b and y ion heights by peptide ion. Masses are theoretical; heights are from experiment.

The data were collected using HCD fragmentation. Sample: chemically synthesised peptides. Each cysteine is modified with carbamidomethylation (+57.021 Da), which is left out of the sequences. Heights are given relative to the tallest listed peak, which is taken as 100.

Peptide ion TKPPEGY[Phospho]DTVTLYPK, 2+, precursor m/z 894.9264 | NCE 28
230.150	2	b2
244.166	13	y2
407.229	4	y3
731.829	4	y12 2+
780.355	100	y13 2+
821.477	1	y7
1236.555	2	y10
1462.650	3	y12
1545.687	4	b13
1559.703	3	y13

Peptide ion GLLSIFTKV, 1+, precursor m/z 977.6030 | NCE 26
246.181	26	y2
347.229	37	y3
371.229	29	b4
484.313	36	b5
494.297	100	y4
607.381	20	y5
631.381	27	b6
694.413	35	y6
732.429	39	b7
807.497	21	y7
860.524	27	b8

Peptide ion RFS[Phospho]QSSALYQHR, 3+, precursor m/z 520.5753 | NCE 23
156.593	2	y2 2+
175.119	7	y1
220.622	3	y3 2+
302.154	26	y4 2+
304.177	7	b2
312.178	16	y2
343.637	3	b5 2+
358.696	30	y5 2+
387.153	2	b6 2+
394.214	18	y6 2+
422.671	6	b7 2+
437.730	12	y7 2+
440.236	42	y3
479.213	7	b8 2+
481.246	4	y8 2+
545.275	7	y9 2+
603.300	100	y4
628.775	2	y10 2+
686.266	7	b5
693.304	6	b11 2+
702.309	2	y11 2+
716.384	37	y5
773.298	8	b6
787.421	21	y6
844.335	50	b7
874.453	7	y7
957.419	24	b8
1120.482	4	b9

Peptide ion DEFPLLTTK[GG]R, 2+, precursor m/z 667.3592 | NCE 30
175.119	5	y1
245.077	59	b2
392.145	9	b3
417.257	2	y2
471.790	76	y7 2+
489.198	6	b4
518.305	12	y3
545.324	28	y8 2+
602.282	2	b5
619.352	52	y4
715.366	3	b6
732.436	47	y5
845.520	23	y6
942.573	100	y7
1089.641	5	y8

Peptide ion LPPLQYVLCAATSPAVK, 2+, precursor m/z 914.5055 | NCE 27
147.113	3	y1
211.144	17	b2
246.181	2	y2
308.197	6	b3
414.271	12	y4
421.281	5	b4
501.303	5	y5
549.340	10	b5
602.351	4	y6
673.388	4	y7
712.403	7	b6
744.425	4	y8
809.437	11	y15 2+
811.471	10	b7
857.963	100	y16 2+
904.456	12	y9
924.555	6	b8
1017.540	14	y10
1084.586	2	b9
1116.608	15	y11
1155.623	2	b10
1226.660	2	b11
1279.672	16	y12
1327.708	1	b12
1407.730	9	y13
1520.814	3	y14
1617.867	32	y15

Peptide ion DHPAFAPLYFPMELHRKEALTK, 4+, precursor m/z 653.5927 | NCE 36
147.113	7	y1
248.160	13	y2
253.093	23	b2
320.148	3	b6 2+
350.146	2	b3
361.245	3	y3
368.674	15	b7 2+
421.183	9	b4
425.216	2	b8 2+
432.282	6	y4
484.938	22	y12 3+
491.793	1	y8 2+
533.961	3	y13 3+
548.335	3	y9 2+
561.324	2	y5
568.251	17	b5
580.282	1	b10 2+
612.857	8	y10 2+
639.289	69	b6
658.361	1	y16 3+
678.377	13	y11 2+
689.419	2	y6
726.903	100	y12 2+
736.341	4	b7
800.437	26	y13 2+
822.419	2	b21 3+
845.520	3	y7
849.425	26	b8
881.969	17	y14 2+
938.511	3	y15 2+
982.579	3	y8
987.037	3	y16 2+
1012.489	10	b9
1022.556	1	y17 2+
1095.663	2	y9
1224.706	1	y10
1452.799	1	y12

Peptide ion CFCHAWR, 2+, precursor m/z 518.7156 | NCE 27
175.119	31	y1
285.151	7	y4 2+
308.106	24	b2
361.198	26	y2
365.166	22	y5 2+
432.235	43	y3
438.700	19	y6 2+
468.137	7	b3
569.294	62	y4
676.233	9	b5
729.325	100	y5

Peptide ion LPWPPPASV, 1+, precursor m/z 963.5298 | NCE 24
470.261	7	y5
494.276	5	b4
567.314	100	y6
591.329	2	b5
753.393	23	y7
759.419	3	b7
846.451	3	b8
850.446	2	y8

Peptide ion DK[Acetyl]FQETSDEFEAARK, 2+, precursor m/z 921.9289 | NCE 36
286.140	100	b2
303.214	6	y2
433.208	27	b3
445.288	20	y4
574.331	7	y5
721.399	18	y6
850.442	35	y7
965.469	17	y8
1052.501	32	y9
1153.548	55	y10
1282.591	55	y11
1410.650	21	y12
1557.718	9	y13

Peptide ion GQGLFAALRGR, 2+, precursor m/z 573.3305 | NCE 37
175.119	15	y1
186.087	63	b2
232.140	19	y2
243.109	100	b3
286.685	4	y5 2+
322.204	6	y6 2+
356.193	8	b4
388.242	4	y3
395.738	15	y7 2+
452.280	12	y8 2+
480.791	29	y9 2+
501.326	5	y4
503.261	1	b5
544.820	11	y10 2+
572.363	14	y5
643.400	21	y6
790.468	28	y7
903.552	4	y8
914.521	4	b9
960.574	14	y9
971.542	4	b10

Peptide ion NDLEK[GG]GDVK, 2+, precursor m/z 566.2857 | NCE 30
147.113	35	y1
230.077	86	b2
246.181	72	y2
343.161	35	b3
418.230	48	y4
451.751	24	y7 2+
509.264	34	y8 2+
660.367	61	y5
714.342	9	b5
789.410	100	y6
886.390	18	b7
902.494	77	y7
1017.521	16	y8

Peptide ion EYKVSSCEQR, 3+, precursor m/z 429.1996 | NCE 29
175.119	33	y1
296.629	14	y4 2+
303.178	78	y2
340.145	3	y5 2+
421.208	2	b3
432.220	100	y3
497.243	8	y8 2+
592.251	56	y4
679.283	20	y5
766.315	17	y6
865.383	10	y7

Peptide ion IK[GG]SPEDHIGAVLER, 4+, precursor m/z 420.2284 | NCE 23
175.119	7	y1
209.126	15	y3 2+
222.134	1	b3 2+
258.661	3	y4 2+
304.162	39	y2
356.229	7	b2
412.551	7	y11 3+
417.246	67	y3
441.561	4	y12 3+
443.261	4	b3
461.225	7	b7 2+
505.275	3	y9 2+
516.314	4	y4
517.767	6	b8 2+
522.274	5	y13 3+
546.278	19	b9 2+
569.796	4	y10 2+
581.796	100	b10 2+
587.351	1	y5
618.323	15	y11 2+
631.330	30	b11 2+
644.373	7	y6
661.839	11	y12 2+
757.457	1	y7
921.442	1	b7

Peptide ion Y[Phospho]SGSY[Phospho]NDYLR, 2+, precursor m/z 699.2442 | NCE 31
175.119	93	y1
288.203	59	y2
331.069	61	b2
451.266	53	y3
505.703	16	y7 2+
534.213	61	y8 2+
566.293	37	y4
577.729	31	y9 2+
680.336	46	y5
923.366	74	y6
1010.398	59	y7
1067.419	100	y8
1154.451	15	y9